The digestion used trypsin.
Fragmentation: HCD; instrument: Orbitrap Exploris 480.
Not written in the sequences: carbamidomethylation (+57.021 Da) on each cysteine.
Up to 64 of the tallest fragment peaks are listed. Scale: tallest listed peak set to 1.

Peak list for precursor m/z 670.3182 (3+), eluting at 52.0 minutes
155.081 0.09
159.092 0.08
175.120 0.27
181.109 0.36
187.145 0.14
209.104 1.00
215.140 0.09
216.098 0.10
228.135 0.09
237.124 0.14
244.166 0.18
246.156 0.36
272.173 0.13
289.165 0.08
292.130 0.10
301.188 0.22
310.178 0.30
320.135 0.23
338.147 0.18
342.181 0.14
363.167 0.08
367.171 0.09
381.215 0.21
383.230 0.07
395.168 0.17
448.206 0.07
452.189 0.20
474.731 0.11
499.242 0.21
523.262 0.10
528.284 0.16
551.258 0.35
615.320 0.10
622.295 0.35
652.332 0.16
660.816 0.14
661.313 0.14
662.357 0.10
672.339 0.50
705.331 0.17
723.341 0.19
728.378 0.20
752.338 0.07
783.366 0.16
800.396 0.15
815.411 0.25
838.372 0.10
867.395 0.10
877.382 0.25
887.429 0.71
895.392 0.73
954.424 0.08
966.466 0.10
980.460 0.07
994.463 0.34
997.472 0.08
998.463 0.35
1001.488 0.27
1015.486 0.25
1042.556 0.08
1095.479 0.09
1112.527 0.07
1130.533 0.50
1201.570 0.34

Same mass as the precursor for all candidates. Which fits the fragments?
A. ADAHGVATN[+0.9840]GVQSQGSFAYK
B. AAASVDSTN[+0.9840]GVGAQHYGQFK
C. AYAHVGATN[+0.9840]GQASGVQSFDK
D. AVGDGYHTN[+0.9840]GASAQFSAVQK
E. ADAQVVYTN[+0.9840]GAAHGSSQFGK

Candidate A, ADAHGVATN[+0.9840]GVQSQGSFAYK. b and y ions matched in the spectrum: 17 for A, 0 for B, 0 for C, 1 for D and 0 for E.

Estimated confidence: confident, 99%
Assigned peaks:
181.109	internal-AH-28
209.104	internal-AH
216.098	internal-QS
228.135	internal-VQ
292.130	internal-GSF
310.178	y(2)
363.167	internal-GSFA
367.171	a(4)
381.215	y(3)
395.168	b(4)
448.206	b(10)^2
452.189	b(5)
499.242	y(9)-18^2
523.262	a(6)
528.284	y(4)
551.258	b(6)
615.320	y(5)
622.295	b(7)
672.339	y(6)
705.331	b(8)-18
723.341	b(8)
783.366	y(7)-17
800.396	y(7)
838.372	b(9)
867.395	a(10)
877.382	b(10)-18
887.429	y(8)
895.392	b(10)
966.466	a(11)
994.463	b(11)
997.472	y(9)-18
998.463	y(9)-17
1015.486	y(9)